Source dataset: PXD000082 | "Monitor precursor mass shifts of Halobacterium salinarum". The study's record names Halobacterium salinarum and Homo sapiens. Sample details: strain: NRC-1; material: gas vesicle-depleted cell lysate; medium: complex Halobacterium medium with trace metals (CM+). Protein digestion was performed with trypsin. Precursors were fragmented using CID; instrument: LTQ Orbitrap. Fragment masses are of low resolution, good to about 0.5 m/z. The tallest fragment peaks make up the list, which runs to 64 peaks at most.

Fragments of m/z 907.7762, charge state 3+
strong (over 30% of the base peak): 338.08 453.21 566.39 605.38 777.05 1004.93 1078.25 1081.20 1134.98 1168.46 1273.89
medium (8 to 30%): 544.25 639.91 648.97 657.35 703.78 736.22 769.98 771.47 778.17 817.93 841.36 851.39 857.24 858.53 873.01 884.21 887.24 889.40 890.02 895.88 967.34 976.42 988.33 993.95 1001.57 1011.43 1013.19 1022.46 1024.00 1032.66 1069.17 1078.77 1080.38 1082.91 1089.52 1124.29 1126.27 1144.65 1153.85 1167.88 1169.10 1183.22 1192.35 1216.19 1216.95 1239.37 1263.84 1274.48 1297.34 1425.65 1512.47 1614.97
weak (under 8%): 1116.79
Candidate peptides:
- DDALELIADLVEQSQTEDGLIDYR, probability 0.99
Modified residues: none; Formula: C116H185N29O46; Calculated mass: 2720.3028 Da; Matched intensity: 59%; From protein: Homolog to autoinducer-2-degrading protein lsrG (VNG_6254C, Q9HHS4); Location: 16-39; Measured neutral mass: 2720.307 Da
Ion assignments: y(2) at 338.08 | y(3) at 453.21 | b(5) at 544.25 | y(4) at 566.39 | y(10)++ at 605.38 | y(11)++ or b(12)++ at 648.97 | b(6) at 657.35 | y(6) at 736.22 | y(13)++ at 777.05 | y(14)-H2O++ at 817.93 | b(8) at 841.36 | y(7) at 851.39 | y(17)++ at 976.42 | y(18)-H2O++ at 1024.00 | b(20)++ at 1078.25 | y(9) at 1081.20 | y(19)++ at 1089.52 | b(21)++ at 1134.98 | y(20)++ at 1153.85 | b(11) at 1168.46 | b(22)++ or y(10)-NH3 at 1192.35 | b(23)++ at 1273.89 | b(12) at 1297.34 | b(13) at 1425.65 | b(14) at 1512.47